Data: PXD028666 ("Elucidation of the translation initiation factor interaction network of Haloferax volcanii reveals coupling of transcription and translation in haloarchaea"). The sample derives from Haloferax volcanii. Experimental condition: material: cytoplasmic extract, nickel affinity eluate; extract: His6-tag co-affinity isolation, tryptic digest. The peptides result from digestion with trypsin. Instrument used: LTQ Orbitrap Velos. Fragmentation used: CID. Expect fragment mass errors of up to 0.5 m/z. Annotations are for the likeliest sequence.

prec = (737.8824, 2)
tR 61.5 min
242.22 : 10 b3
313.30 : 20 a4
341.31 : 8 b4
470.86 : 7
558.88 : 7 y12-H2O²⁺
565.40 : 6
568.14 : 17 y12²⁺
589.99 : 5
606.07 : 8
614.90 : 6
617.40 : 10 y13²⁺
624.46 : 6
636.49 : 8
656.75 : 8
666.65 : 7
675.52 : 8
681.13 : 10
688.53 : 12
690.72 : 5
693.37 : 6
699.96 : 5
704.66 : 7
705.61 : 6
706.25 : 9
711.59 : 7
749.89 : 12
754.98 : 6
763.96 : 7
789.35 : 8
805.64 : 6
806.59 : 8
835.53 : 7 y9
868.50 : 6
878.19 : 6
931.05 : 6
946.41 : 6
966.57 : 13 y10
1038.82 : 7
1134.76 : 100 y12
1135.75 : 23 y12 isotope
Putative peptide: LGAVPAMTTASEAAGK
Reliability: 0.90
Other possibilities: none
Formula: C62H107N17O22S; Mass error: +0.4 ppm; Matched intensity: 50%; Bond coverage: 4 of 15; Protein match: Cobalt-precorrin 5A hydrolase (cbiG, A0A8T5CAB2); Protein positions: 132-147; Organism: Haloferax volcanii; Neutral mass: 1473.750 Da; Stretches of unproven order: L1-A3, P5-A6, T8-K16